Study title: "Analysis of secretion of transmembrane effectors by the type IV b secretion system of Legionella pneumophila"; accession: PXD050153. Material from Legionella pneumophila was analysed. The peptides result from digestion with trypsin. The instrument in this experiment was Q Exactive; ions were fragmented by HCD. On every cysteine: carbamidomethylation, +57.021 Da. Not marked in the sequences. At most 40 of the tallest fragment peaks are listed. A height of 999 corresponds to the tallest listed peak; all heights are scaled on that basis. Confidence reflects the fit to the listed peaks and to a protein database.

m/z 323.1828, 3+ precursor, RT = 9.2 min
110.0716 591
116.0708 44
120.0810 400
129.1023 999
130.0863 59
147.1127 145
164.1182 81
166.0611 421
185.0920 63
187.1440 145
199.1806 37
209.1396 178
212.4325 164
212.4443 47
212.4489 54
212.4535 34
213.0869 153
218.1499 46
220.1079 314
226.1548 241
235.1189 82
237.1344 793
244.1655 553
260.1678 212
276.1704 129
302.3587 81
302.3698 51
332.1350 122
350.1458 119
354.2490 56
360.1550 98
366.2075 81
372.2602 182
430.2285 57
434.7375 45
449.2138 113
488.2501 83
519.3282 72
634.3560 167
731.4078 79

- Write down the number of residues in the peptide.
  A total of 8 residues.

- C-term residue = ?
  The residue is lysine (K).

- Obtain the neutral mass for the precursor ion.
  In daltons, 966.527, from (m/z − 1.00728) × 3.

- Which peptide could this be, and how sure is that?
  VHPDFKPK [confident, 99%]

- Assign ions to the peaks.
  110.0716 (imm(H)), 120.0810 (imm(F)), 129.1023 (y1-18), 130.0863 (y1-17), 147.1127 (y1), 185.0920 (internal PD-28), 209.1396 (a2), 213.0869 (internal PD), 226.1548 (y2-18), 235.1189 (internal HP), 237.1344 (b2), 244.1655 (y2), 260.1678 (y4(2+)), 276.1704 (internal FK), 350.1458 (internal HPD), 354.2490 (y3-18), 360.1550 (internal PDF), 366.2075 (y6(2+)), 372.2602 (y3), 434.7375 (y7(2+)), 449.2138 (b4), 488.2501 (internal PDFK), 519.3282 (y4), 634.3560 (y5), 731.4078 (y6)

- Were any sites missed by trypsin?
  No.